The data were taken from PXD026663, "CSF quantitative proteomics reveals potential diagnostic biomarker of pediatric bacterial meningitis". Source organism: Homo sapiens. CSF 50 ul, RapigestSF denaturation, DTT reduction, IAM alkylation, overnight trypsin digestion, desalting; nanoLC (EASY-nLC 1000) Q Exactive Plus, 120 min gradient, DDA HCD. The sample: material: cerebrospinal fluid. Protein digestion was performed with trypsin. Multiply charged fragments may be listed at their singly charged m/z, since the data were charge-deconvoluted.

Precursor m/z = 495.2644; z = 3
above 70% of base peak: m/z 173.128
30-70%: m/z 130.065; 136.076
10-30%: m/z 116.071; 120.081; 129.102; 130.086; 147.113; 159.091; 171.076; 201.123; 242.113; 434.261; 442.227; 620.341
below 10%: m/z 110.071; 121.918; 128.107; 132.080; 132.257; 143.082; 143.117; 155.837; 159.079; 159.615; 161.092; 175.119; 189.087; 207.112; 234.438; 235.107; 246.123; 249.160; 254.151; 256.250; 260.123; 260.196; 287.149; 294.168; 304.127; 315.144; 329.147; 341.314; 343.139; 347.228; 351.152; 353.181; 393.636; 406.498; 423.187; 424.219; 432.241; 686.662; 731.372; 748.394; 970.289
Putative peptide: SISTAYLQWSSLK, near certain
Modified residues: none | Chemical formula: C68H106N16O21 | Observed mass: 1482.771 Da | Residues the ladder does not order: S1-I2, S3-L7
Fragment ions: 129.10 -> y1-18, 130.09 -> y1-17, 136.08 -> Y immonium, 147.11 -> y1, 159.09 -> W immonium, 161.09 -> internal ST-28, 171.08 -> internal ST-18, 173.13 -> a2, 189.09 -> internal ST, 201.12 -> b2, 207.11 -> internal AY-28, 235.11 -> internal AY, 242.11 -> internal STA-18, 260.12 -> internal STA, 260.20 -> y2, 287.15 -> internal QW-28, 315.14 -> internal QW, 347.23 -> y3, 423.19 -> internal STAY, 434.26 -> y4, 442.23 -> b5-18, 620.34 -> y5, 731.37 -> y6-17, 748.39 -> y6